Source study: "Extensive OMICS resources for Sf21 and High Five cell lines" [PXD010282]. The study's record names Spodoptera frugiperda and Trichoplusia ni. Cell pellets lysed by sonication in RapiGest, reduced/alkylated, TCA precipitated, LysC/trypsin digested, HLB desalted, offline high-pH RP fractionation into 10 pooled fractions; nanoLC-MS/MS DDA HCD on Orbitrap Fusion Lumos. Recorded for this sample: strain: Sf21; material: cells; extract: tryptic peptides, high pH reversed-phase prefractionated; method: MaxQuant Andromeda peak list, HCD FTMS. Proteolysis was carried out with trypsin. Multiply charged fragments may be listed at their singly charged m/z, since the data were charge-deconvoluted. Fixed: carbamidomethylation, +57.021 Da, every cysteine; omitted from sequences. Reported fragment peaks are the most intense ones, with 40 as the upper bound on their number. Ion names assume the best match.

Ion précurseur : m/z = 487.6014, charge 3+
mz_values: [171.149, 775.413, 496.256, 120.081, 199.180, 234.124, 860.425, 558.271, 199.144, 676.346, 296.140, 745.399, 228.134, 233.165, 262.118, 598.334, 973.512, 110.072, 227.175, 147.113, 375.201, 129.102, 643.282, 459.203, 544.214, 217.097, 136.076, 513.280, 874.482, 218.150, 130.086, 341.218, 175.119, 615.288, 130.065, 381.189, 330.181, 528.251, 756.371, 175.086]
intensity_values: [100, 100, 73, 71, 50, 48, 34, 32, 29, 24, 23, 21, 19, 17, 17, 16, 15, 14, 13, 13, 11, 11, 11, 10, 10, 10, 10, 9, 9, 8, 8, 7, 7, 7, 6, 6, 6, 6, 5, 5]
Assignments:
y1	147.113
y2	218.150
y6	598.334
y7	745.399
y8	860.425
y9	973.512
b2	227.175
b3	341.218
y1-18	129.102
y1-17	130.086
a2	199.180
internal-LNF	375.201
internal-GSHV	381.189
immonium H	110.072
immonium F	120.081
Candidate peptides:
1) ILNFIDFGSHVAK 0.99
PTMs: none; Elemental formula: C69H105N17O18; Calculated mass: 1459.7823 Da; Explained intensity: 34%; Backbone bonds with an ion: 8 of 12; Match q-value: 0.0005; Observed mass: 1459.782 Da; Order not fixed by the main ion series: G8-V11